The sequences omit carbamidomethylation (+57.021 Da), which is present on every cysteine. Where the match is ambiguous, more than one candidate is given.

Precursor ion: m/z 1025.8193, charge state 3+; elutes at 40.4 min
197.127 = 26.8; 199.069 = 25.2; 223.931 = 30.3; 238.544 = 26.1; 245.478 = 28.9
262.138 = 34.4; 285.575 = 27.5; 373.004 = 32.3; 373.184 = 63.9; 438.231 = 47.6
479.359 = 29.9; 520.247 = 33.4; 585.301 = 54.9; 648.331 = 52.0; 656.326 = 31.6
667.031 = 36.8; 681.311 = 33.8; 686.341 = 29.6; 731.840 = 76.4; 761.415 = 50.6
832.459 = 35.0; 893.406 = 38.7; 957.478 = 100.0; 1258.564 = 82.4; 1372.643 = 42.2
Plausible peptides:
- KSEGFVLADENSNAEILGDEPFQFYQK, probability 90%
Monoisotopic mass: 3074.4509 Da | Precursor error: -4.8 ppm | Matched intensity: 53% | Backbone bonds with an ion: 8 of 26 | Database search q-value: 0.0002 | From protein: Tetraacyldisaccharide 4'-kinase (lpxK, A5FNE6) | Position in protein: 80-106 | Measured neutral mass: 3074.436 Da | Order not shown by the fragments: K1-V6, D9-A14, E15-L17, G18-E20, P21-Q23, Y25-K27
Explained peaks: 373.18 int PFQ, 438.23 y3, 585.30 y4, 648.33 b6, 731.84 b14++, 761.42 b7, 832.46 b8, 957.48 y7, 1258.56 y10

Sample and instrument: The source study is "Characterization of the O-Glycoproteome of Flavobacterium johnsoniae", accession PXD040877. The sample material stems from Flavobacterium johnsoniae UW101. Sample details: strain: UW101; material: soluble fraction; extract: SDS-PAGE gel bands, trypsin digest. Proteins were proteolysed with trypsin. Mass spectrometer used: Orbitrap Fusion Lumos.